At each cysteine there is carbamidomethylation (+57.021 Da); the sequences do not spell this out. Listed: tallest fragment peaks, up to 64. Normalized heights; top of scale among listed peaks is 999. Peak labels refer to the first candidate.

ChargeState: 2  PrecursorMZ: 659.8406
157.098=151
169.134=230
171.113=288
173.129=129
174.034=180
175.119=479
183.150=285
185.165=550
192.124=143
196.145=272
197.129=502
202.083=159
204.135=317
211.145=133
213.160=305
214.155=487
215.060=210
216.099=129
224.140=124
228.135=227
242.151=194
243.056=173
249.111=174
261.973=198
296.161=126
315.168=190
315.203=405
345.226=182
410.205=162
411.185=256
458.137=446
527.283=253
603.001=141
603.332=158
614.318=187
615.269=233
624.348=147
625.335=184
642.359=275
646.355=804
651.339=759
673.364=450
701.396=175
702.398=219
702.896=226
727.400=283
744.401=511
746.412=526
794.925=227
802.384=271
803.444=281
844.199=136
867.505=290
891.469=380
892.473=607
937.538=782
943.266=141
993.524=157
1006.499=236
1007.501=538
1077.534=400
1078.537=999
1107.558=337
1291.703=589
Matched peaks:
175.119,y1
214.155,a2
224.140,b2-H2O
242.151,b2
296.161,b3-NH3
345.226,y3
410.205,b4-H2O
411.185,b4-NH3
673.364,y6
744.401,y7
891.469,y8
1006.499,y9
1077.534,y10
Top candidate: QLADFAAQELGR
Certainty: 99%
Modifications: none
Molecular formula: C57H91N17O19
Error: -0.8 ppm
Explained intensity: 20%
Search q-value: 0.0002
Source protein: Chlorophyll b reductase (CHLRE_14g608800v5, A0A2K3CX48)
Location: 180-191
Neutral mass: 1317.667 Da

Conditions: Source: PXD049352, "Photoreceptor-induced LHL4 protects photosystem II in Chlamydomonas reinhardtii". The sample derives from Chlamydomonas reinhardtii. Proteolytic enzyme: trypsin. Acquisition instrument: Orbitrap Exploris 480.